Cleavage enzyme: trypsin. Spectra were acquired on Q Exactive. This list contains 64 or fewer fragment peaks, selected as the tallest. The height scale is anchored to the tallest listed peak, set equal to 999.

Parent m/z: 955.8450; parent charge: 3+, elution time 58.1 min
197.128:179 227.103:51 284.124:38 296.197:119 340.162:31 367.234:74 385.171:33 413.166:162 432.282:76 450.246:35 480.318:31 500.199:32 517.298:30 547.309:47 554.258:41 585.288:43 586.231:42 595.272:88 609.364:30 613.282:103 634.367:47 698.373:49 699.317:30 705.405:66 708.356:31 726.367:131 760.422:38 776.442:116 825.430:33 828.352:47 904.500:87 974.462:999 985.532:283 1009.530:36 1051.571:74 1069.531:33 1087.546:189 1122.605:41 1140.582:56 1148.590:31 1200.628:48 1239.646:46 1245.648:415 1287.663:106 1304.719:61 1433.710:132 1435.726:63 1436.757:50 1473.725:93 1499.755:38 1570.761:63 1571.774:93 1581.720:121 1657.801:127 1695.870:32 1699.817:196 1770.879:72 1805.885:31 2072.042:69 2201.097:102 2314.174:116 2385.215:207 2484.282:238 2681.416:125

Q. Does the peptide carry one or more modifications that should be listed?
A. None to report.

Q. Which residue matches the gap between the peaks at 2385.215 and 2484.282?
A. The gap equals 99.067 and corresponds to valine (V), which has a residue mass of 99.068.

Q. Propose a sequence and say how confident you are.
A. GKPVVALESTIISHGMPYPQNVDTALK
Confidence: 99%
Competing matches: n/a

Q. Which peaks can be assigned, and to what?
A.
432.282,y(4)
547.309,y(5)
760.422,y(7)
985.532,y(9)
1148.590,y(10)
1245.648,y(11)
1433.710,y(13)
1570.761,y(14)
1657.801,y(15)
1770.879,y(16)
2072.042,y(19)
2201.097,y(20)
2314.174,y(21)
2385.215,y(22)
2484.282,y(23)
708.356,y(13)-H2O^2
296.197,int(PVV)
340.162,int(PQN)
367.234,int(PVVA)
480.318,int(PVVAL)
554.258,int(PQNVD)
609.364,int(PVVALE)
1571.774,y(14) isotope

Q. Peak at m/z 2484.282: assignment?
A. mz=2484.282; ion=y(23); description=the last 23 residues (VALESTIISHGMPYPQNVDTALK), charge 1+